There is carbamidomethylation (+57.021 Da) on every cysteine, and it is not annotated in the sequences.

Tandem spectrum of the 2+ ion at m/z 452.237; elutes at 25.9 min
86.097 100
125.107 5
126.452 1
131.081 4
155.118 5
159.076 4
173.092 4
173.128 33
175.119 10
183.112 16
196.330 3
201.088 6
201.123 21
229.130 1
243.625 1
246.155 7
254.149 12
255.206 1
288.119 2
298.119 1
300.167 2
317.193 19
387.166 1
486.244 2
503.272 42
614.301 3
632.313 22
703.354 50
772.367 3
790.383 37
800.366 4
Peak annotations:
175.119: y1 +R
246.155: y2 +A
317.193: y3 +A
503.272: y4 +W
632.313: y5 +E
703.354: y6 +A
790.383: y7 +S
201.123: b2 +LS
229.130: y2-NH3
300.167: y3-NH3
486.244: y4-NH3
243.625: y4-NH3²⁺
614.301: y5-H2O
772.367: y7-H2O
183.112: b2-H2O
254.149: b3-H2O
173.128: a2
131.081: int SA-CO
159.076: int SA
173.092: int AE-CO
201.088: int AE
288.119: int SAE
387.166: int AEW
86.097: immonium L/I
Likeliest peptide: LSAEWAAR (99%)
Molecular formula: C40H62N12O12
Calculated monoisotopic mass: 902.4610 Da
Bond coverage: 7 of 7
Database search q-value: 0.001
Source protein: Citrate synthase (SMACR_02401, A0A8S8ZFM5)
Location: 142-149
Cleavage: one end was not made by the enzyme

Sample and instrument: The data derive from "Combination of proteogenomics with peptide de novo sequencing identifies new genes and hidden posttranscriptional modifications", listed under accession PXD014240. The sample was obtained from Sordaria macrospora. The protease used was trypsin.